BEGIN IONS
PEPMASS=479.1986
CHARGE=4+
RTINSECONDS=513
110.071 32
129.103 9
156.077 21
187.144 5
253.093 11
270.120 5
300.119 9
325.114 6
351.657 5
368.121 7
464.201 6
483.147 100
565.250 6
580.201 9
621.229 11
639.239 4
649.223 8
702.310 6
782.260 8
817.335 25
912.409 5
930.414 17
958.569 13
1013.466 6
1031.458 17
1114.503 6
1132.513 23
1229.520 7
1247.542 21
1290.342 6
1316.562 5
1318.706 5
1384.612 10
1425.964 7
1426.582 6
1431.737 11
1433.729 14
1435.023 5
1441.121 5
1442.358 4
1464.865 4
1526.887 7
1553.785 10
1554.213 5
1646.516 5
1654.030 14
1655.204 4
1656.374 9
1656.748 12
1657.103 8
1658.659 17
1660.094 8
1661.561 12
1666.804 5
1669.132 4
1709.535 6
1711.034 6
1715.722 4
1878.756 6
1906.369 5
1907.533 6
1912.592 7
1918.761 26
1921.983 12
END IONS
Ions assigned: 483.15 [b4], 110.07 [H immonium], 817.34 [y7], 1132.51 [y10], 156.08 [y1], 1247.54 [y11], 1031.46 [y9], 930.41 [y8], 253.09 [b2], 580.20 [b5], 300.12 [DPS internal], 649.22 [b6-H2O], 782.26 [b7], 368.12 [b3], 1229.52 [y11-H2O], 325.11 [b6-H2O²⁺], 565.25 [y5], 702.31 [y6], 464.20 [y4], 1114.50 [y10-H2O], 1013.47 [y9-H2O], 270.12 [y2], 1316.56 [y12-H2O], 351.66 [y6²⁺], 912.41 [y8-H2O]
Proposed peptide: HDDDPSDTTIDHTGHNH
Chance of being right: 99%
Alternative assignments: nothing close
PTMs: none
Chemical formula: C76H108N26O33
Calculated mass: 1912.7572 Da
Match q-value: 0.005
Protein: Filaggrin-like (CELE_F40F8.5, H2L2A2)
Taxon: Caenorhabditis elegans
Residues whose order the peaks leave open: H1-D2, G14-H15

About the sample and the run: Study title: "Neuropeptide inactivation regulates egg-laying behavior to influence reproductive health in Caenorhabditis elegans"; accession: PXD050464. organism=Caenorhabditis elegans. Recorded for this sample: material: whole worms (adult hermaphrodites); time: day 2 adult; extract: acidified methanol, hexane delipidated, size-exclusion >700 Da, C18 desalted (endogenous peptides). The spectra come from peptides that were not subjected to protease digestion. The instrument in this experiment was Q Exactive.